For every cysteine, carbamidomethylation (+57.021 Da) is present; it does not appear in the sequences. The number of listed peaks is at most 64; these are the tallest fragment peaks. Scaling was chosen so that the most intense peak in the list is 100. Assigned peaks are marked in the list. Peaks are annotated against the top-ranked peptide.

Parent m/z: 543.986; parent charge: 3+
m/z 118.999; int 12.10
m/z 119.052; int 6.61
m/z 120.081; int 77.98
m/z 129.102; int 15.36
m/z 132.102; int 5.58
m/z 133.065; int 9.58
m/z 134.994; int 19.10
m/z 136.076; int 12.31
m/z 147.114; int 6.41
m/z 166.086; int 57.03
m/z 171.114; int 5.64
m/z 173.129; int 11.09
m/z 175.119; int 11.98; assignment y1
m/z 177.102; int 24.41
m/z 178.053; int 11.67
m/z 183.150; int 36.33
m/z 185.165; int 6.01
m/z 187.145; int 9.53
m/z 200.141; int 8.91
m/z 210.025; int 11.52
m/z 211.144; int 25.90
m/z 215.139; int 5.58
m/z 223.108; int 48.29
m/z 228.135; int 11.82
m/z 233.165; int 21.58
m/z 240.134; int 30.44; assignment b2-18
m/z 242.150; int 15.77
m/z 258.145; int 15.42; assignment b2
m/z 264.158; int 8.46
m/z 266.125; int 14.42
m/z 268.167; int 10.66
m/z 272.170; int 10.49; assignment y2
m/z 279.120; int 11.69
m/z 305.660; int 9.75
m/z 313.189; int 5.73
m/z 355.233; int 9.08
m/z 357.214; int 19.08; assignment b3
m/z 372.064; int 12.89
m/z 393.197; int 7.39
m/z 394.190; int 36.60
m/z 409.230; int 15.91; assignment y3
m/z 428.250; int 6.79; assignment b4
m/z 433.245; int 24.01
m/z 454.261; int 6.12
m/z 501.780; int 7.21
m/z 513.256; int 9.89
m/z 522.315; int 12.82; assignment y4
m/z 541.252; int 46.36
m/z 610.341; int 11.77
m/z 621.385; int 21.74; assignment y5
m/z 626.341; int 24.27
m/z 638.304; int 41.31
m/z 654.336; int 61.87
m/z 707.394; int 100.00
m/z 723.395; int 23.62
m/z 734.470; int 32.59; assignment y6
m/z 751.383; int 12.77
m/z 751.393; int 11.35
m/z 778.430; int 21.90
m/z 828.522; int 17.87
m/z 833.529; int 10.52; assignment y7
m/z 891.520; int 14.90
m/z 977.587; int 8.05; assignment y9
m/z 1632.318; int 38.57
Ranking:
1. [Carbamyl]-TIVAAGPGSVLVIHPR (0.90)
Modified residues: carbamylation on the N-terminus; Formula: C73H124N22O20; Calculated mass: 1628.9362 Da; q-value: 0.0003; Source protein: Coatomer subunit alpha (COP1, P53622); Location: 459-474; Neutral mass: 1628.936 Da

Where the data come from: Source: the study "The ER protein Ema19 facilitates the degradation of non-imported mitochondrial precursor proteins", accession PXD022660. Species listed for the study: Chlamydomonas reinhardtii and Saccharomyces cerevisiae. Experimental condition: material: cell lysate; medium: full medium with 2% glucose; extract: GFP-Trap co-immunoprecipitation, on-bead tryptic digest. The protease here was trypsin. Source instrument: Q Exactive HF. The software merged each recognised isotope cluster into one peak at charge 1.